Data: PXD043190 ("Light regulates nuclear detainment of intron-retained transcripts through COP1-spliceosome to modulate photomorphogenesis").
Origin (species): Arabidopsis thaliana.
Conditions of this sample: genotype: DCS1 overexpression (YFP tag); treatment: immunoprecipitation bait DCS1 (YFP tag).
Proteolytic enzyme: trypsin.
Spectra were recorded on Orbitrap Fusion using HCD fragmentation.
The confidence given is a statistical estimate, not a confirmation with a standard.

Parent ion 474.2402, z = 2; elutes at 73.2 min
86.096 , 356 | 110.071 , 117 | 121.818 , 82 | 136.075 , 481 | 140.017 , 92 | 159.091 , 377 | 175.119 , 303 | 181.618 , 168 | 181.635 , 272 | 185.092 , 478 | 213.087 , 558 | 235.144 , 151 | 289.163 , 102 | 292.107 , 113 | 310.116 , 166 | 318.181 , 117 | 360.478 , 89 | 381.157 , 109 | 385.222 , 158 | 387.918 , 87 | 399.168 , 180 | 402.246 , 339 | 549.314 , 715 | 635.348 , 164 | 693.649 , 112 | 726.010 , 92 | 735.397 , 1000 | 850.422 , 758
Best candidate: PDWFLNR
Chance of being right: 0.99
Modified residues: none | Molecular formula: C45H62N12O11 | Matched intensity: 70% | Bond coverage: 6 of 6 | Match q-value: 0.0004 | Neutral mass: 946.466 Da | Termini: one end was not made by the enzyme | Order taken from the database: none
Peak identities:
y5 735.397
y6 850.422
y4 549.314
b2 213.087
a2 185.092
Imm-W 159.091
Imm-L/I 86.096
y3 402.246
y1 175.119
b3 399.168
y3-NH3 385.222
b3-H2O 381.157
y2 289.163